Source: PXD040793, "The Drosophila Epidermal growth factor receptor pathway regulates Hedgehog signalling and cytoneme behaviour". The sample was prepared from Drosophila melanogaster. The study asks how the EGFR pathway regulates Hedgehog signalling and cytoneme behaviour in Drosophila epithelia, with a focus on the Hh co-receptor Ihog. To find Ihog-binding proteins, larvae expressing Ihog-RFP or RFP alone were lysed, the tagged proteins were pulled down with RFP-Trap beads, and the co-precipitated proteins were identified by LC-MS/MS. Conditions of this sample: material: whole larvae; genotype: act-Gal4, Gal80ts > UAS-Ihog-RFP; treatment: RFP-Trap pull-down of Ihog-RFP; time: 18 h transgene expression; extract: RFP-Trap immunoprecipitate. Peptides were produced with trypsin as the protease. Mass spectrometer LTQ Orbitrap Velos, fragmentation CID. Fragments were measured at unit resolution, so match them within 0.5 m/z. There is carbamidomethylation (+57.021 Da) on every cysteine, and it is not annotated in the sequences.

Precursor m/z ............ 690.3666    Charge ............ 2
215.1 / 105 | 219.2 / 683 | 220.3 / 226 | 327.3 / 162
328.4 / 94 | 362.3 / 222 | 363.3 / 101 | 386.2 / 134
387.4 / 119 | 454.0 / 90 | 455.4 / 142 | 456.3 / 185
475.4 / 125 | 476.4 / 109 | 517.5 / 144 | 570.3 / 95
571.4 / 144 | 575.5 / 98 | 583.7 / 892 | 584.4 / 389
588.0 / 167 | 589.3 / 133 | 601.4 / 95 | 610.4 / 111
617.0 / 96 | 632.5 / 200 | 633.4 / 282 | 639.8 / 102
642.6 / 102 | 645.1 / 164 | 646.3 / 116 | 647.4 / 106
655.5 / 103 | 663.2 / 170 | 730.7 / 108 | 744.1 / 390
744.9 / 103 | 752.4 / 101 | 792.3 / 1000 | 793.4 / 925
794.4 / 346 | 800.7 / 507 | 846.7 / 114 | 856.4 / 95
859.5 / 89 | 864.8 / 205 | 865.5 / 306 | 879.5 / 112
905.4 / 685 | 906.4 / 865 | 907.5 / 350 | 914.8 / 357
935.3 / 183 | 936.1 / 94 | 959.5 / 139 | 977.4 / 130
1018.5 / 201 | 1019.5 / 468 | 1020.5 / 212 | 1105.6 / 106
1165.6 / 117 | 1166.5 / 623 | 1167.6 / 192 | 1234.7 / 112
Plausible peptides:
1. TLFLLCDIQEK, 0.99
Formula: C62H102N14O19S | Mass error: +1.5 ppm | Matched intensity: 26% | Cleavages seen: 7 of 10 | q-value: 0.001 | From protein: Isochorismatase domain-containing protein 1 (Dmel\CG3663, Q9W127) | Taxon: Drosophila melanogaster | Neutral mass: 1378.719 Da
Peak assignments:
792.3,y6
583.7,y9++
905.4,y7
362.3,b3
1018.5,y8
632.5,y5
517.5,y4
386.2,y3-H2O
475.4,b4
1165.6,y9
215.1,b2
639.8,y10++
570.3,b5-H2O